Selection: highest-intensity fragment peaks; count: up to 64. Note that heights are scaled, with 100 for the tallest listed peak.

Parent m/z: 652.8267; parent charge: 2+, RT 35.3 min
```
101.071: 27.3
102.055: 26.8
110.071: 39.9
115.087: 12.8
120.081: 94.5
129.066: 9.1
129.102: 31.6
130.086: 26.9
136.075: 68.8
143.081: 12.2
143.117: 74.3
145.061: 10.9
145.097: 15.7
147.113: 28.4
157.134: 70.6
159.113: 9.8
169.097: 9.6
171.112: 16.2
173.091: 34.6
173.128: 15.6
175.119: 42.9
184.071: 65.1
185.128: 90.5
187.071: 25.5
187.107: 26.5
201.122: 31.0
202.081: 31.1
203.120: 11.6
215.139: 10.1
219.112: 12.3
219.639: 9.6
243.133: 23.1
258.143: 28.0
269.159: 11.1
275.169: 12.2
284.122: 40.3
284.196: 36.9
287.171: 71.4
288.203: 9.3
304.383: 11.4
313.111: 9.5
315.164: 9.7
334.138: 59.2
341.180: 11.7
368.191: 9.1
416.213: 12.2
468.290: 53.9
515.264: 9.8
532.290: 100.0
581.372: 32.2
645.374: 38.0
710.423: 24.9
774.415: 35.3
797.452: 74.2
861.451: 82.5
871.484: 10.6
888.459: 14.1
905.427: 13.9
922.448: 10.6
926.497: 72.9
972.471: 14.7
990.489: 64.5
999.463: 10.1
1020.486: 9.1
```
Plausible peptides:
  GSGLESELPM(ox)LR: 0.99
Mods: oxidation on M10; Mass error: -4.1 ppm; Backbone bonds with an ion: 9 of 11; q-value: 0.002; Measured neutral mass: 1303.639 Da; Order not fixed by the main ion series: G1-S2, P9-M10
Assigned peaks:
102.055: immonium E
145.061: b2
175.119: y1
184.071: b3-H2O
202.081: b3
258.143: internal-SGL
287.171: a4
288.203: y2
315.164: b4
468.290: y4-CH4SO
515.264: y4-NH3
532.290: y4
581.372: y5-CH4SO
645.374: y5
774.415: y6
797.452: y7-CH4SO
861.451: y7
926.497: y8-CH4SO
972.471: y8-H2O
990.489: y8

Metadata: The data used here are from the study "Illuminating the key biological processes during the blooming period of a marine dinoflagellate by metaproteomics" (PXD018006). The sample is from Prorocentrum donghaiense. Sample conditions: material: cells (field phytoplankton); setting: coastal sea, dinoflagellate bloom area; extract: tryptic peptides, high-pH reversed-phase fraction. Proteins were proteolysed with trypsin. Measured on Q Exactive HF (HCD).